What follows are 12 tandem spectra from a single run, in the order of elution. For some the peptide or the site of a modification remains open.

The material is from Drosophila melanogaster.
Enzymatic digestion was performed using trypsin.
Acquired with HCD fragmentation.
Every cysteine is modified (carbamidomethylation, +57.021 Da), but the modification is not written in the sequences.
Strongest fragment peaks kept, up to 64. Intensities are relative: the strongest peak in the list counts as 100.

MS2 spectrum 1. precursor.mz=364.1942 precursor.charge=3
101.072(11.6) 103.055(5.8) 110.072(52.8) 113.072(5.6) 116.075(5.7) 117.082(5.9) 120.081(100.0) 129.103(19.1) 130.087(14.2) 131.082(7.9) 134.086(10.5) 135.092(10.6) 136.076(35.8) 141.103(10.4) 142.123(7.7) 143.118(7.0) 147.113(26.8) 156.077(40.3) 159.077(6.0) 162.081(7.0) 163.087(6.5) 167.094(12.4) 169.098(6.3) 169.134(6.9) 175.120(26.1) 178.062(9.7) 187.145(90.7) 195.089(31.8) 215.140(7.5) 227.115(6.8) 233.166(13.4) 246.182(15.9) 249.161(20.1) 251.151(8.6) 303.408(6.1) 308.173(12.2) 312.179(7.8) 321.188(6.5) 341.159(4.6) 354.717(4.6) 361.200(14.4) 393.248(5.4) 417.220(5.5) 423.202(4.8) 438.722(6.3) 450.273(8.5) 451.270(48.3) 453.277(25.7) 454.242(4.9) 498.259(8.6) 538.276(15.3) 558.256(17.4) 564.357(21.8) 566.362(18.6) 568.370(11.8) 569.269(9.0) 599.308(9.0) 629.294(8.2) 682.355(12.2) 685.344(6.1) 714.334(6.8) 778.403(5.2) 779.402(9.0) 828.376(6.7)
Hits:
1. TIGHLDINAH (probable)
Bond coverage: 7 of 9
Taxon: Drosophila melanogaster
Precursor neutral mass: 1089.561 Da
Peptide ends: one end was not made by the enzyme
Interpreted peaks:
* 110.07 = H immonium
* 156.08 = y1
* 187.15 = a2
* 215.14 = b2
* 227.12 = y2
* 308.17 = internal IGH
* 341.16 = y3
* 423.20 = internal GHLD
* 438.72 = y8 2+
* 454.24 = y4
* 569.27 = y5
* 682.36 = y6

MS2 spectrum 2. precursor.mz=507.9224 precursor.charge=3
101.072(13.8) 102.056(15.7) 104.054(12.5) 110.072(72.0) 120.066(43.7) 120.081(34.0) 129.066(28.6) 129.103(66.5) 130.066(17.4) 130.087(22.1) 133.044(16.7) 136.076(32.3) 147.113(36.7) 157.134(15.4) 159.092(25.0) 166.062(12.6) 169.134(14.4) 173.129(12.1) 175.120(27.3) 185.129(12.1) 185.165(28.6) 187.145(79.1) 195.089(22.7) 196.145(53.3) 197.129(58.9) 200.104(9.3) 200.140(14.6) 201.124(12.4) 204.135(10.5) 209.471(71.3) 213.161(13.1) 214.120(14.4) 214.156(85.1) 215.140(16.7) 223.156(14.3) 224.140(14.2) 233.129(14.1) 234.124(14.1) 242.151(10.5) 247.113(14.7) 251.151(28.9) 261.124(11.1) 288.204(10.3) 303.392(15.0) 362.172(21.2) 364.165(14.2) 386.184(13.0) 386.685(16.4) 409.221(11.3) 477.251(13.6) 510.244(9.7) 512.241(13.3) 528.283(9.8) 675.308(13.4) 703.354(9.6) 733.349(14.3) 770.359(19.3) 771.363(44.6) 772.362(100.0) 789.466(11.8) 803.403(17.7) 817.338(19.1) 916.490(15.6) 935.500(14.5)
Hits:
1. TIGHLDINAHACVT (uncertain)
Precursor neutral mass: 1520.745 Da
Interpreted peaks:
* 102.06 = y1-H2O
* 110.07 = H immonium
* 120.07 = y1
* 133.04 = C(cam) immonium
* 187.15 = a2
* 197.13 = b2-H2O
* 201.12 = y2-H2O
* 215.14 = b2
* 409.22 = b4
* 935.50 = b9

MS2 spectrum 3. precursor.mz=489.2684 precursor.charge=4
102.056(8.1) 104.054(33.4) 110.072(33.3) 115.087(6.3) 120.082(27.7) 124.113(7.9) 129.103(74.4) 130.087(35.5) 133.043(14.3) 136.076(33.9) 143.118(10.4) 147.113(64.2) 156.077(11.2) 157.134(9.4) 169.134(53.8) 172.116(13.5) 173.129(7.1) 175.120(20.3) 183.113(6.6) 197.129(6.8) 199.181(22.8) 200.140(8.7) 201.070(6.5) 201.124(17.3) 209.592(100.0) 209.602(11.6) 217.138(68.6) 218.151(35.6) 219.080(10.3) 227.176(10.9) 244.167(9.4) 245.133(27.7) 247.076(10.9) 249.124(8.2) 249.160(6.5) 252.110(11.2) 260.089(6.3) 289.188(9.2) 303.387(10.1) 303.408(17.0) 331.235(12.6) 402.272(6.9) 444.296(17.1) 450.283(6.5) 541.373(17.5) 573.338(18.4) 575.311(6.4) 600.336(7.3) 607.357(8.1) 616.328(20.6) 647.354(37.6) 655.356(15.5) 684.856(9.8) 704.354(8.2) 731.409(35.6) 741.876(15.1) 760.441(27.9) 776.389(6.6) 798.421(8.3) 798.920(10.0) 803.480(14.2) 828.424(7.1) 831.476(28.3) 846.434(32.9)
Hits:
1. IMLLNHPDRGGSPYLAAK isolated at M+1 (secure)
Bond coverage: 9 of 17
Taxon: Drosophila melanogaster
Precursor neutral mass: 1953.044 Da (M+1 peak)
Interpreted peaks:
* 104.05 = M immonium
* 110.07 = H immonium
* 129.10 = y1-H2O
* 130.09 = y1-NH3
* 136.08 = Y immonium
* 147.11 = y1
* 200.14 = y2-H2O
* 201.12 = y2-NH3
* 217.14 = a2
* 218.15 = y2
* 245.13 = b2
* 289.19 = y3
* 402.27 = y4
* 616.33 = y12 2+
* 684.86 = y13 2+
* 731.41 = y7-H2O
* 741.88 = y14 2+
* 776.39 = b14 2+
* 798.42 = y15 2+
* 798.92 = y15 2+ 13C
* 846.43 = y9-NH3

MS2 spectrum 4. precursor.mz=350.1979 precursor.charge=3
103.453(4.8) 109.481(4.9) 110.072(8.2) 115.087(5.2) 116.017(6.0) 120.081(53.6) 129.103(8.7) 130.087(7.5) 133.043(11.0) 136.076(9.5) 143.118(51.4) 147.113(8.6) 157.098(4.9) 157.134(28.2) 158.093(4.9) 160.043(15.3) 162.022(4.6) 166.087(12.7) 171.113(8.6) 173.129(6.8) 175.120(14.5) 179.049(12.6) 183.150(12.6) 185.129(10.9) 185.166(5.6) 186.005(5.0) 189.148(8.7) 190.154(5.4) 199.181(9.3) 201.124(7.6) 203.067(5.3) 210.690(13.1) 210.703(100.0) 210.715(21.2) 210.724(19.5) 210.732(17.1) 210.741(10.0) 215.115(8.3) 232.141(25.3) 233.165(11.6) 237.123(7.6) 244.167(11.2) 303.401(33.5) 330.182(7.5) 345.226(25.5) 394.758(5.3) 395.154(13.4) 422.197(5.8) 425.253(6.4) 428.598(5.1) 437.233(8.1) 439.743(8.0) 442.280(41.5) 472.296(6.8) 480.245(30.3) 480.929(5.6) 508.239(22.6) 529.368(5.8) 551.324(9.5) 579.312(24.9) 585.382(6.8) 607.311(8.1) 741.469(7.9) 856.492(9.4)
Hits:
1. AVDSLVPIGR and a sodium ion in place of a proton (+21.982 Da), position not fixed by the fragments (probable)
Taxon: Drosophila melanogaster
Precursor neutral mass: 1047.572 Da
Interpreted peaks:
* 143.12 = a2
* 158.09 = y1-NH3
* 171.11 = b2
* 175.12 = y1
* 215.12 = y2-NH3
* 232.14 = y2
* 345.23 = y3
* 395.15 = b4
* 425.25 = y4-NH3
* 439.74 = y8 2+
* 442.28 = y4
* 480.25 = a5
* 508.24 = b5
* 579.31 = a6
* 607.31 = b6
* 741.47 = y7

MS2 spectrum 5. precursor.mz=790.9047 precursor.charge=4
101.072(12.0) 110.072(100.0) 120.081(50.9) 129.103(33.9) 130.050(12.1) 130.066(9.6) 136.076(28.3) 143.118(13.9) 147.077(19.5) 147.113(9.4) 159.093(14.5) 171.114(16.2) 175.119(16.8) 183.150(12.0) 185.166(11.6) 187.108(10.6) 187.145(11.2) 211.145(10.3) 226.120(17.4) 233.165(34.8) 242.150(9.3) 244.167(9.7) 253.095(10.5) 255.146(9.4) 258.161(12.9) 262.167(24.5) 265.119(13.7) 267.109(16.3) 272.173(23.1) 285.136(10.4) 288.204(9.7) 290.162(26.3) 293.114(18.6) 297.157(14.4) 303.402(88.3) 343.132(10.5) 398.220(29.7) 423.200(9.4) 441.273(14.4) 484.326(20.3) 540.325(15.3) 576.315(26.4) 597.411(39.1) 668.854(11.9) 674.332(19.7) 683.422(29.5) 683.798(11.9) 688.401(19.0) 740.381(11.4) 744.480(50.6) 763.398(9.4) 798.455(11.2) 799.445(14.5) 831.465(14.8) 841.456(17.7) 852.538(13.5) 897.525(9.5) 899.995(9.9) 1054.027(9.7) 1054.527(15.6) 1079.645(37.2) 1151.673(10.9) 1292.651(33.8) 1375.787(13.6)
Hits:
1. FIHEDDKCVAFHDVAPQAPTHFLVIPR isolated at M+1 (probable)
Bond coverage: 9 of 26
Taxon: Drosophila melanogaster
Precursor neutral mass: 3159.590 Da (M+1 peak)
Interpreted peaks:
* 101.07 = Q immonium
* 110.07 = H immonium
* 120.08 = F immonium
* 175.12 = y1
* 233.17 = a2
* 255.15 = y2-NH3
* 272.17 = y2
* 297.16 = internal APQ
* 398.22 = b3
* 423.20 = internal HDVA
* 441.27 = y7 2+
* 484.33 = y4
* 540.33 = y9 2+
* 597.41 = y5
* 688.40 = y12 2+
* 744.48 = y6
* 1079.65 = y9
* 1375.79 = y12

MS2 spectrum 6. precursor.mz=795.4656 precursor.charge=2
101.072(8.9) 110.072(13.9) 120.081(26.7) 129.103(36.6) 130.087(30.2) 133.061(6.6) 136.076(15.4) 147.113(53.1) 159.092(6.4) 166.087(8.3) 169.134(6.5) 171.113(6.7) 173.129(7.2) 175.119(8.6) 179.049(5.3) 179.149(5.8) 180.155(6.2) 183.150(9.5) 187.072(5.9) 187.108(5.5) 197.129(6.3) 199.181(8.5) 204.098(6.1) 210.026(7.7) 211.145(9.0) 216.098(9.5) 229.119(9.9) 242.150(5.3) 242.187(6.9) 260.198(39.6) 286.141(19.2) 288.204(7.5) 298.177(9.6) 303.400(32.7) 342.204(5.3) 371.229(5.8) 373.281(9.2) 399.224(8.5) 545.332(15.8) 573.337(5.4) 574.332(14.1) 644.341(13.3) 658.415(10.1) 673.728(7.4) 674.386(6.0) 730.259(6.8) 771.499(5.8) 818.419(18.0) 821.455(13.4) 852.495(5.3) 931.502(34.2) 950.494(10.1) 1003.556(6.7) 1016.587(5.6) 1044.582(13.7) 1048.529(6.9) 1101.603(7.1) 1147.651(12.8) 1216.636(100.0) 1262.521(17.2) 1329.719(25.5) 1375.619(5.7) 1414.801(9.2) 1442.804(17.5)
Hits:
1. AYREANLLLGDIIK isolated at M+1 (secure)
Bond coverage: 7 of 13
Precursor neutral mass: 1588.917 Da (M+1 peak)
Interpreted peaks:
* 129.10 = y1-H2O
* 130.09 = y1-NH3
* 136.08 = Y immonium
* 147.11 = y1
* 171.11 = internal LG
* 229.12 = internal DI
* 242.19 = y2-H2O
* 260.20 = y2
* 286.14 = internal LGD
* 342.20 = internal DII
* 373.28 = y3
* 399.22 = internal LLGD
* 545.33 = y5
* 658.42 = y6
* 771.50 = y7
* 818.42 = b7
* 931.50 = b8
* 1016.59 = a9
* 1044.58 = b9
* 1101.60 = b10
* 1216.64 = b11
* 1329.72 = b12
* 1414.80 = a13
* 1442.80 = b13

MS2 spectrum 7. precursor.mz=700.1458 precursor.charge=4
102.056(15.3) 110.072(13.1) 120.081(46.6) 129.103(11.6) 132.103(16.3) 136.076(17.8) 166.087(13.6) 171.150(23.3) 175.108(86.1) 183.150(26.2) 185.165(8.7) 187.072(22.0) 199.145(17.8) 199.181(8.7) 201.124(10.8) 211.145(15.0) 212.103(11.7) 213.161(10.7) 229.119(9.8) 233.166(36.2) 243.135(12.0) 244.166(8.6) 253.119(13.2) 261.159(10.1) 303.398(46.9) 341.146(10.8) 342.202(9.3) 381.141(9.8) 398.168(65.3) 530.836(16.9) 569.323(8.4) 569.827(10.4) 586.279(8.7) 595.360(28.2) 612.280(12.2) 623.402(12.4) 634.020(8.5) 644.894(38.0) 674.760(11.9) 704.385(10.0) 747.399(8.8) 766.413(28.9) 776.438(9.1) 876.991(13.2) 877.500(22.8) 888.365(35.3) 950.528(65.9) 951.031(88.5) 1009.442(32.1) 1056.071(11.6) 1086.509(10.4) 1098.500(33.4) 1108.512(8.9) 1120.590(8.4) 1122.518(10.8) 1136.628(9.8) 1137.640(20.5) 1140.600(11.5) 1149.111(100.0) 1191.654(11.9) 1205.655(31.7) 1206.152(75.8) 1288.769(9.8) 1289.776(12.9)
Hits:
1. IRKGPAPLNLEVPTHEFPNEGLLVVG isolated at M+1 (probable)
Bond coverage: 11 of 25
Taxon: Drosophila melanogaster
Precursor neutral mass: 2796.554 Da (M+1 peak)
Interpreted peaks:
* 102.06 = E immonium
* 110.07 = H immonium
* 120.08 = F immonium
* 175.11 = y2
* 341.15 = internal PNE
* 342.20 = internal LEV
* 398.17 = internal PNEG
* 530.84 = b10 2+
* 595.36 = b11 2+
* 612.28 = internal PTHEF
* 623.40 = b6
* 634.02 = b17 3+
* 644.89 = b12 2+
* 704.39 = b19 3+
* 747.40 = b20 3+
* 766.41 = b21 3+
* 876.99 = b16 2+
* 877.50 = b16 2+ 13C
* 950.53 = b17 2+
* 951.03 = b17 2+ 13C
* 1056.07 = b19 2+
* 1120.59 = b20 2+
* 1140.60 = b21-NH3 2+
* 1149.11 = b21 2+
* 1205.66 = b22 2+
* 1206.15 = b22 2+ 13C
* 1288.77 = b12
* 1289.78 = b12 13C

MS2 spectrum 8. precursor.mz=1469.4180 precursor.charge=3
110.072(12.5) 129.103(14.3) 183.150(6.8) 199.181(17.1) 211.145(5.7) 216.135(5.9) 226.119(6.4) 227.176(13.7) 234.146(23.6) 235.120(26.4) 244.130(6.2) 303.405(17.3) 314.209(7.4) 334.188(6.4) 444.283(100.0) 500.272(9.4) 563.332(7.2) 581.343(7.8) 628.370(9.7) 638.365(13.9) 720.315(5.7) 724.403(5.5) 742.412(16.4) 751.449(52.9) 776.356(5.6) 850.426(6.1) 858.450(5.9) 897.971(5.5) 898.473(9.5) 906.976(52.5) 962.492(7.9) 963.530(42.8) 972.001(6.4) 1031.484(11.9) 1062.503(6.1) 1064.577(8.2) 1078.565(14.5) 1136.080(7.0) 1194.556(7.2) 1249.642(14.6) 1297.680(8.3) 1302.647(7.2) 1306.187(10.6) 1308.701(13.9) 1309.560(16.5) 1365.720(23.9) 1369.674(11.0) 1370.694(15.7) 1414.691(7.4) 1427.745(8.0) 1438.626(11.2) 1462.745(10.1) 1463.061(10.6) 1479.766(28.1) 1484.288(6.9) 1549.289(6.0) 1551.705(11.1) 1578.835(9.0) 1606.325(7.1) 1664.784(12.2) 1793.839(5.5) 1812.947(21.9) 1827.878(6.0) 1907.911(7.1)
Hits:
1. ILSADKNCEYDELIEINLDTLEPHVNGPFTPDLGHPISK isolated at M+2 (favoured)
2. ILSADKNCEYDELIEIN[+0.9840]LDTLEPHVNGPFTPDLGHPISK isolated at M+1 (outside chance)
The extra dalton could be deamidation or an isotope peak.
Taxon: Drosophila melanogaster
Precursor neutral mass: 4405.232 Da (M+2 peak)
Interpreted peaks under the best match:
* 110.07 = H immonium
* 129.10 = y1-H2O
* 183.15 = internal PI-CO
* 199.18 = a2
* 211.15 = internal PI
* 216.14 = y2-H2O
* 227.18 = b2
* 234.15 = y2
* 235.12 = internal PH
* 244.13 = internal DK
* 314.21 = b3
* 334.19 = internal PHV
* 444.28 = y4
* 500.27 = b5
* 563.33 = y5-H2O
* 581.34 = y5
* 628.37 = b6
* 638.37 = y6
* 724.40 = b7-H2O
* 742.41 = b7
* 751.45 = y7
* 776.36 = b13 2+
* 858.45 = y16 2+
* 897.97 = y17-H2O 2+
* 898.47 = y17-H2O 2+ 13C
* 906.98 = y17 2+
* 962.49 = y18-H2O 2+
* 963.53 = y9
* 1031.48 = b9
* 1064.58 = y10
* 1078.57 = y20 2+
* 1136.08 = y21 2+
* 1194.56 = b10
* 1249.64 = y23 2+
* 1297.68 = y24-NH3 2+
* 1306.19 = y24 2+
* 1308.70 = y12
* 1365.72 = y13
* 1370.69 = y25 2+
* 1438.63 = b12
* 1463.06 = precursor-NH3 3+
* 1479.77 = y14
* 1551.71 = b13
* 1578.84 = y15
* 1664.78 = b14
* 1793.84 = b15
* 1812.95 = y17

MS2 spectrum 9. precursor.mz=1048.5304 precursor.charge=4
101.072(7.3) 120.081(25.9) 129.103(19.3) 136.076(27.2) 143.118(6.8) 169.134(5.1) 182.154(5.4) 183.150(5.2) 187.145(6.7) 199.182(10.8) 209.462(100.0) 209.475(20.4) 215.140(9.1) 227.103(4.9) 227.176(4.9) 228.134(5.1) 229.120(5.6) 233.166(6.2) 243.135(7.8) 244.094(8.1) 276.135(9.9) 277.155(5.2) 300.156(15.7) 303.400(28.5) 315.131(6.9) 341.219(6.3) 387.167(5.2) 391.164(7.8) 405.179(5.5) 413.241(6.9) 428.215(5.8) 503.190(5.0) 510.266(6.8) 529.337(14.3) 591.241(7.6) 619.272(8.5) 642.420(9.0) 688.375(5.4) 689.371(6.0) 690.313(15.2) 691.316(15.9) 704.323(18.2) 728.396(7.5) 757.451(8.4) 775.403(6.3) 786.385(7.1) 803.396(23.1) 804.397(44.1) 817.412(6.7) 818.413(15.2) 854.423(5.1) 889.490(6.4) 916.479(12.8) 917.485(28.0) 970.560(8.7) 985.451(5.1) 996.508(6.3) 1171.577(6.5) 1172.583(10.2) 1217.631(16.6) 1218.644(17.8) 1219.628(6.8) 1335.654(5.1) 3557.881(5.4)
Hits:
1. LADLMERDQVYLASLETLDNGKPYSM[+15.9949]SYNVDLPTAIK isolated at M+1 (outside chance)
2. LADLMERDQVYLASLETLDN[+0.9840]GKPYSM[+15.9949]SYNVDLPTAIK (outside chance)
The extra dalton could be deamidation or an isotope peak.
Precursor neutral mass: 4190.092 Da (M+1 peak)
Interpreted peaks under the best match:
* 101.07 = Q immonium
* 129.10 = y1-H2O
* 136.08 = Y immonium
* 300.16 = b3
* 413.24 = b4
* 529.34 = y5
* 642.42 = y6
* 757.45 = y7
* 803.40 = b14 2+
* 970.56 = y9
* 1171.58 = b10
* 1172.58 = b10 13C

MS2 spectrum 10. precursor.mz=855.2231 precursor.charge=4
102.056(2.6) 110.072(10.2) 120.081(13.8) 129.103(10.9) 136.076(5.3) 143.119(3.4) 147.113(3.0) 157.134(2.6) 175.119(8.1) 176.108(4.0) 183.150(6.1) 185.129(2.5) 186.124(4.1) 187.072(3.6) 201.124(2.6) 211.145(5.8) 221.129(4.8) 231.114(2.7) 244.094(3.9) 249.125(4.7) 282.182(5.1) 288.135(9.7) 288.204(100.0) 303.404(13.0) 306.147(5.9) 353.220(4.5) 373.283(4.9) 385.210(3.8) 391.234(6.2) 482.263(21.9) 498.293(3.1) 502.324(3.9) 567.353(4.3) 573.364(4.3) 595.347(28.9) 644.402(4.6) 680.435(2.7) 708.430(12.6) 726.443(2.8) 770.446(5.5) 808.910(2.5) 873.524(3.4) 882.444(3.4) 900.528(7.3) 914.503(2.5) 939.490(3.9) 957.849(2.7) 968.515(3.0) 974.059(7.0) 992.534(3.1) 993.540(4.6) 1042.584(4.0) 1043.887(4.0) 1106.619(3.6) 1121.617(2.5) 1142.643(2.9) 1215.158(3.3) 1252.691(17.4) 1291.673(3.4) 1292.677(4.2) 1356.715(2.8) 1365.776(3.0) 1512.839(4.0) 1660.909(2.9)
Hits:
1. FTGIKENVVGEGTHFFIPWVQRPIIFDIR isolated at M+2 (probable)
Bond coverage: 11 of 28
Taxon: Drosophila melanogaster
Precursor neutral mass: 3416.863 Da (M+2 peak)
Interpreted peaks:
* 102.06 = E immonium
* 110.07 = H immonium
* 120.08 = F immonium
* 175.12 = y1
* 183.15 = internal IP-CO
* 187.07 = internal GE
* 211.15 = internal IP
* 221.13 = a2
* 231.11 = b2-H2O
* 244.09 = internal EN
* 249.13 = b2
* 288.14 = b3-H2O
* 288.20 = y2
* 306.15 = b3
* 385.21 = internal VVGE
* 770.45 = y12 2+
* 808.91 = b15 2+
* 873.52 = y7
* 882.44 = b16 2+
* 900.53 = y14 2+
* 974.06 = y15 2+
* 1042.58 = y16 2+
* 1121.62 = y18 2+

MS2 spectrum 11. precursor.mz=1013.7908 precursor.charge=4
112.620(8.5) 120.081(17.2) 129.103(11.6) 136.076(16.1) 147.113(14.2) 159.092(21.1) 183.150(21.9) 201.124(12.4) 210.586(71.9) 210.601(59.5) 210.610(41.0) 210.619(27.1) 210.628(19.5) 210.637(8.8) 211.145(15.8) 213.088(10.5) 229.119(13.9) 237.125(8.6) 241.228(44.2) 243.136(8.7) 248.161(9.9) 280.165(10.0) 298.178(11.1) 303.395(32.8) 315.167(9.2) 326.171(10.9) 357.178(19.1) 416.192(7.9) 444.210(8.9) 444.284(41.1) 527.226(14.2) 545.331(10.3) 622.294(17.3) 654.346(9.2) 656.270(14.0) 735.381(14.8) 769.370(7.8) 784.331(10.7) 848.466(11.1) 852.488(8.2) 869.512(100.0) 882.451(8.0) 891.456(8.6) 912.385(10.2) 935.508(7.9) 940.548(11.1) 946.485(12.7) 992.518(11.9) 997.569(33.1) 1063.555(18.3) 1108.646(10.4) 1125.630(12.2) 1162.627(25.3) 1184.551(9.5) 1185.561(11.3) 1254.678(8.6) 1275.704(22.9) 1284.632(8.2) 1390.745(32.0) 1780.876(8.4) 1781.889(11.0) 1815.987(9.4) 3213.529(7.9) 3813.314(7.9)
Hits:
1. AAEVGGHILSGAVIDPISLNELIPDWQEQGAPLNTPVTK isolated at M+2 (probable)
Bond coverage: 18 of 38
Taxon: Drosophila melanogaster
Precursor neutral mass: 4051.134 Da (M+2 peak)
Interpreted peaks:
* 129.10 = y1-H2O
* 147.11 = y1
* 159.09 = W immonium
* 248.16 = y2
* 280.17 = internal PIS-H2O
* 298.18 = internal PIS
* 315.17 = internal SLN
* 326.17 = internal IDP
* 357.18 = internal LNE
* 444.21 = internal SLNE
* 444.28 = y4
* 527.23 = internal PDWQ
* 545.33 = y5
* 622.29 = b7
* 654.35 = internal PISLNE
* 656.27 = internal PDWQE
* 735.38 = b8
* 784.33 = internal PDWQEQ
* 848.47 = b9
* 852.49 = y8-NH3
* 869.51 = y8
* 940.55 = y9
* 992.52 = b11
* 997.57 = y10
* 1063.56 = b12
* 1125.63 = y11
* 1162.63 = b13
* 1254.68 = y12
* 1275.70 = b14
* 1390.75 = b15
* 1780.88 = y16
* 1781.89 = y16 13C

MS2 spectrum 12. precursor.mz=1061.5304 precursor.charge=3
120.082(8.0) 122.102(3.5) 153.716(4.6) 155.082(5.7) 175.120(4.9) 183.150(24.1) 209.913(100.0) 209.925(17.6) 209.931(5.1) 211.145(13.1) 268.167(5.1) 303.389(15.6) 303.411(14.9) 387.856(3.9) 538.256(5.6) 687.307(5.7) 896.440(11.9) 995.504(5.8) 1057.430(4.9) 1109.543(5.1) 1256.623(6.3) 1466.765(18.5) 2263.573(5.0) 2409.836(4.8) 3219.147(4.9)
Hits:
1. ETDPIMEEEIFGPILPIFNVESAYDAIK isolated at M+2 (uncertain)
Precursor neutral mass: 3181.569 Da (M+2 peak)
Interpreted peaks:
* 120.08 = F immonium
* 268.17 = internal GPI
* 538.26 = b5-H2O
* 687.31 = b6
* 896.44 = y8
* 995.50 = y9
* 1109.54 = y10
* 1256.62 = y11
* 1466.77 = y13